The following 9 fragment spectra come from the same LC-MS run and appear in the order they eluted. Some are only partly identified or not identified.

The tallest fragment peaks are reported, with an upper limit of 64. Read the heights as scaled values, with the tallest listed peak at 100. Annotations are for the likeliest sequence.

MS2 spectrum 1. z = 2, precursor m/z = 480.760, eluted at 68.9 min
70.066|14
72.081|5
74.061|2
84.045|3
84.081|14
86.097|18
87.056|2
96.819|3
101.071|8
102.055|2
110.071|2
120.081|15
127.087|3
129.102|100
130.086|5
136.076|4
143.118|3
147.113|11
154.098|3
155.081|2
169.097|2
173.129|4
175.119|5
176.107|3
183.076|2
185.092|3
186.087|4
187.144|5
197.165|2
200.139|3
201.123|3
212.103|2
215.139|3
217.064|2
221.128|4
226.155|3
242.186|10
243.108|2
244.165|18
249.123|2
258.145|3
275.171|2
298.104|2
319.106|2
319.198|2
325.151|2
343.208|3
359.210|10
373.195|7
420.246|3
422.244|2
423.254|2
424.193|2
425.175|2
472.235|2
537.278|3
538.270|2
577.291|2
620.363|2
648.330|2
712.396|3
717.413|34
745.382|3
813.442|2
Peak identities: 175.119 [y1 +R], 577.291 [y5], 648.330 [y6 +A], 745.382 [y7 +P], 373.195 [y7^2+], 215.139 [b2 +TL], 74.061 [a1], 187.144 [a2], 70.066 [immonium P], 72.081 [immonium V], 86.097 [immonium L/I]
Candidate peptides: {"TLPADVTSR at M+1": 0.45}

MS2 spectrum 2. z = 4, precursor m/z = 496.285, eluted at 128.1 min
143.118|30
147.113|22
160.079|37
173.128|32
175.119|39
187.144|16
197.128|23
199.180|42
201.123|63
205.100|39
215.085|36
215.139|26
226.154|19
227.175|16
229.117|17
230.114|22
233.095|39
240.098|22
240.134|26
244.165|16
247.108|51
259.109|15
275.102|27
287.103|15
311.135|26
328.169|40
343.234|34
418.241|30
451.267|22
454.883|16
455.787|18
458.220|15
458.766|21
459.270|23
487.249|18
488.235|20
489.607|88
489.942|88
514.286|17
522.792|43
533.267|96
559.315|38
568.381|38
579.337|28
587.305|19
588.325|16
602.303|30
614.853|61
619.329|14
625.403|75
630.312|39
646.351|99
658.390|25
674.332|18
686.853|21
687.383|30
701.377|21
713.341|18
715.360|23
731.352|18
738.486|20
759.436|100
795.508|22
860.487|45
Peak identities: 147.113 [y1 +K], 343.234 [y3 +PV], 568.381 [y5 +PK], 738.486 [y7 +GI], 455.787 [y9^2+ +TA], 731.352 [b6], 587.305 [b10^2+], 240.134 [b2-H2O], 713.341 [b6-H2O]
Candidate peptides: {"(+57.02)-VTKEESIDLTAGIPKPVK": 0.10, "VTK(+57.02)EESIDLTAGIPKPVK": 0.10, "VTKEESIDLTAGIPK(+57.02)PVK": 0.05}
Positional isomers that this scan does not fully resolve.

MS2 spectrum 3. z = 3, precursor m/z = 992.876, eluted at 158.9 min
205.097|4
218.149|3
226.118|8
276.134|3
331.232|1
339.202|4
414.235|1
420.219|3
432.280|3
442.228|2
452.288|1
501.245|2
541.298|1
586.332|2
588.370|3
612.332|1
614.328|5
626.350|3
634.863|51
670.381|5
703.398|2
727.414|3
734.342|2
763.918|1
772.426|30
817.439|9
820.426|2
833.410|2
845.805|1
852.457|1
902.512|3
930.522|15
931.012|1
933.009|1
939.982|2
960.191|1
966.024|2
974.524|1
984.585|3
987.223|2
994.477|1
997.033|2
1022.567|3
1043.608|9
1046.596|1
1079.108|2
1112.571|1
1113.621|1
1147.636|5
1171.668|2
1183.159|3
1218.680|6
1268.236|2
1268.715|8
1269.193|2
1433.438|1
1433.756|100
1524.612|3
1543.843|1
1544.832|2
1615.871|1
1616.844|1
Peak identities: 703.398 [y7], 984.585 [y10 +PAL], 1113.621 [y11 +E], 852.457 [y16^2+], 966.024 [y18^2+ +AR], 1022.567 [y19^2+ +I], 1079.108 [y20^2+ +I], 1147.636 [y21^2+ +H], 1183.159 [y22^2+ +A], 1218.680 [y23^2+ +A], 902.512 [y26^3+ +GLV], 442.228 [b5], 541.298 [b6 +V], 612.332 [b7 +A], 820.426 [b9 +AH], 1046.596 [b11 +II], 997.033 [b19^2+], 414.235 [a5]
Candidate peptides: {"VGDGLVAAHIIARPHQEVEPALIVSGATR": 0.90}
Formula: C131H218N40O39

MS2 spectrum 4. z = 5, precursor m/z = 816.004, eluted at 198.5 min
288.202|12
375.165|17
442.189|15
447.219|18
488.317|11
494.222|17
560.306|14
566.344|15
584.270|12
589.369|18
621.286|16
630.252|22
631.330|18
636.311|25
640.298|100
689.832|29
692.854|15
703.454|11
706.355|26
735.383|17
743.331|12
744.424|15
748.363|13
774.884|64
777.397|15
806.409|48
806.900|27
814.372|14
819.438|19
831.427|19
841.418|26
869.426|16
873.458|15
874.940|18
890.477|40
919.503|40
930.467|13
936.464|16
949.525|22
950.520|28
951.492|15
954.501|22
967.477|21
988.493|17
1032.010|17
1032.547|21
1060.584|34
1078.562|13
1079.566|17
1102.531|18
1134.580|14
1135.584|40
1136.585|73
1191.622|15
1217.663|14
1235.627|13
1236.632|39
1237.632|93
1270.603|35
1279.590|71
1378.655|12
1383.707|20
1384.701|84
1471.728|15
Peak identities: 566.344 [y5], 1279.590 [y12], 640.298 [y12^2+], 1378.655 [y13 +V], 689.832 [y13^2+], 774.884 [y15^2+ +GI], 831.427 [y16^2+ +I], 874.940 [y17^2+ +S], 967.477 [y19^2+ +GQ], 1032.010 [y20^2+ +E], 841.418 [b7], 954.501 [b8 +L], 1270.603 [b12], 748.363 [b14^2+ +PQ], 869.426 [b16^2+ +LE], 735.383 [y7-NH3]
Candidate peptides: {"VQHITFDLSGGDPQLEYIEGQSIGIVPEGEDAN(+0.98)GKPHK": 0.70}

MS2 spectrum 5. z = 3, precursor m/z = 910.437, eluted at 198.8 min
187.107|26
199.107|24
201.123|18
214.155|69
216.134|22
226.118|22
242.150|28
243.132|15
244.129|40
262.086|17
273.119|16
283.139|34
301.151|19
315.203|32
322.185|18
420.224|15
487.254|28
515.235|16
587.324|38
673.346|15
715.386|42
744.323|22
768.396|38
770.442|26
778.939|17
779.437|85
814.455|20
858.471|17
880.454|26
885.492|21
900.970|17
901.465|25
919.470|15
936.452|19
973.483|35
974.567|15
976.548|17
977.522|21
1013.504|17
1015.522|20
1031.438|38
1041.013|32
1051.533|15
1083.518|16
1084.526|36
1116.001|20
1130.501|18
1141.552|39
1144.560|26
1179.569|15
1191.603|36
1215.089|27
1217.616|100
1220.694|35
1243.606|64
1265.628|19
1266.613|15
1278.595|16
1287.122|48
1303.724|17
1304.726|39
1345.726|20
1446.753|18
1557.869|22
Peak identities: 858.471 [y7], 973.483 [y8 +D], 487.254 [y8^2+], 1217.616 [y10 +PF], 1345.726 [y11 +K], 673.346 [y11^2+], 1446.753 [y12 +T], 919.470 [y15^2+ +DYL], 1041.013 [y18^2+ +GAD], 1084.526 [y19^2+ +S], 1141.552 [y20^2+ +N], 1215.089 [y21^2+ +F], 1243.606 [y22^2+ +G], 1287.122 [y23^2+ +S], 244.129 [b2 +(+57.02)-VS], 301.151 [b3 +G], 1278.595 [y23-NH3^2+], 226.118 [b2-H2O], 283.139 [b3-H2O], 216.134 [a2]
Candidate peptides: {"(+57.02)-VSGFNSGADDYLTKPFDLEELQAR": 0.80}

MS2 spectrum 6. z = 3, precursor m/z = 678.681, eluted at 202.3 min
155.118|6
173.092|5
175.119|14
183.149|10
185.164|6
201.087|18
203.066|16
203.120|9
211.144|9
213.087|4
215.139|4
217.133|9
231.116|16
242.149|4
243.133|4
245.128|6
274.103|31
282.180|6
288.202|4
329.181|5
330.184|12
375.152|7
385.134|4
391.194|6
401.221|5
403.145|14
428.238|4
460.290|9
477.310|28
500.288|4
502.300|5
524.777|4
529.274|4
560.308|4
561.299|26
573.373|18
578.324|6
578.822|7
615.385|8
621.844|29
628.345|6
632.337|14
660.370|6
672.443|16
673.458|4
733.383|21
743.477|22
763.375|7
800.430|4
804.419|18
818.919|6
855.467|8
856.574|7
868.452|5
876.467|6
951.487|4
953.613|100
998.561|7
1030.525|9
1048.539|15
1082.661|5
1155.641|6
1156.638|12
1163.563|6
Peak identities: 175.119 [y1 +R], 391.194 [y3 +SE], 561.299 [y5 +GL], 632.337 [y6 +A], 733.383 [y7 +T], 804.419 [y8 +A], 951.487 [y9 +F], 1048.539 [y10 +P], 524.777 [y10^2+], 1163.563 [y11 +D], 231.116 [b2 +VM], 330.184 [b3 +V], 500.288 [b5 +VA], 628.345 [b7 +GA], 1030.525 [y10-H2O], 203.120 [a2], 242.149 [int. GAL], 329.181 [int. AGLS], 401.221 [int. MVVA]
Candidate peptides: {"VMVVAGALEDPFATAGLSER at M+1": 0.99}
Formula: C89H145N23O29S

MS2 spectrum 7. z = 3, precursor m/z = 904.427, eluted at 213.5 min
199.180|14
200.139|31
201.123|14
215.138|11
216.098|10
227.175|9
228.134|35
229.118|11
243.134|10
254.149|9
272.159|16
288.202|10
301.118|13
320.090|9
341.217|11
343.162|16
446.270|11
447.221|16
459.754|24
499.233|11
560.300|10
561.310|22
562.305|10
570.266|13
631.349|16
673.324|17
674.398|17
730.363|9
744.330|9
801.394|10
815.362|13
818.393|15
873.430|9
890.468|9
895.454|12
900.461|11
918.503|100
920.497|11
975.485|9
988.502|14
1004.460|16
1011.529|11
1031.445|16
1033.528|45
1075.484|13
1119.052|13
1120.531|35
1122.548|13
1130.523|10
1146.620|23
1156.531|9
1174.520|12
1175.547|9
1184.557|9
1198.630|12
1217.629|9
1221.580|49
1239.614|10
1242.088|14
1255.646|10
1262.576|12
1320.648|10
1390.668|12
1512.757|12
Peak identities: 288.202 [y2 +LR], 446.270 [y4 +AS], 918.503 [y8], 459.754 [y8^2+], 1033.528 [y9 +D], 1146.620 [y10 +L], 818.393 [y15^2+], 1174.520 [b11], 254.149 [int. ASL-H2O], 272.159 [int. ASL], 320.090 [int. M(+15.99)DG], 343.162 [int. DVQ], 447.221 [int. FIDA]
Candidate peptides: {"TSEETNDVQAVM(+15.99)DGALDPFIDASLR at M+1": 0.90}
Formula: C113H180N30O45S

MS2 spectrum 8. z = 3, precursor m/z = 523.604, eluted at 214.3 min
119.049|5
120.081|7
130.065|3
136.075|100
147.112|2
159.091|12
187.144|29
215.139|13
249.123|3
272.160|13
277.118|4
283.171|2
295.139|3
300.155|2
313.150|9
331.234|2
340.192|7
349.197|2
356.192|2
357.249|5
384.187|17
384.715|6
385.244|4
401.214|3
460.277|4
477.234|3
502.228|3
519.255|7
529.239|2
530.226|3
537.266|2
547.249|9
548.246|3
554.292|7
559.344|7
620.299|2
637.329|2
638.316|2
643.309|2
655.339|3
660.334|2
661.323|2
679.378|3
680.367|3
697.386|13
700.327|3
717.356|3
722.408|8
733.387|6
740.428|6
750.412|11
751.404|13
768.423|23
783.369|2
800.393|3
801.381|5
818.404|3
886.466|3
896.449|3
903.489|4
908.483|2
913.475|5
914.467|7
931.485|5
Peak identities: 147.112 [y1 +K], 331.234 [y3 +AL], 460.277 [y4 +E], 559.344 [y5 +V], 722.408 [y6 +Y], 908.483 [y7 +W], 277.118 [b2 +FE], 477.234 [b4 +LS], 661.323 [b6 +PS], 643.309 [b6-H2O], 249.123 [a2], 300.155 [int. VEA], 120.081 [immonium F], 136.075 [immonium Y], 159.091 [immonium W]
Candidate peptides: {"FELSPSWYVEALK": 0.95}
Formula: C76H109N15O21

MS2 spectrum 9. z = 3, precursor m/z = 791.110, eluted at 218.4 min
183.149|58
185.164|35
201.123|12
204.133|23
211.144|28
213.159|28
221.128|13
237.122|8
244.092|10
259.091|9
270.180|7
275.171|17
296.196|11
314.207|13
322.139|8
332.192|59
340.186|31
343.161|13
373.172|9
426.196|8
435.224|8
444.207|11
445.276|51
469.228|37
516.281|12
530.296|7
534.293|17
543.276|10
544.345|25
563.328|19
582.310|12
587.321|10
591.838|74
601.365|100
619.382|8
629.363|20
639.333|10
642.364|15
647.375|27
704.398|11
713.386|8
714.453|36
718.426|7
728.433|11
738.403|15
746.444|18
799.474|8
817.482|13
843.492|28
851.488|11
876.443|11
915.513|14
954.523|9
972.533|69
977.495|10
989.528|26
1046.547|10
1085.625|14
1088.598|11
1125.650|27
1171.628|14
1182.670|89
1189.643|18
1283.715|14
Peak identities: nothing assigned
Candidate peptides: unidentified

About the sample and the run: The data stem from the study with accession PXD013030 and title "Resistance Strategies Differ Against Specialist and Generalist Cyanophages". Sample conditions: organism: Synechococcus; treatment: uninfected. Enzymatic digestion was performed using trypsin. Fragmentation: HCD; instrument: Q Exactive.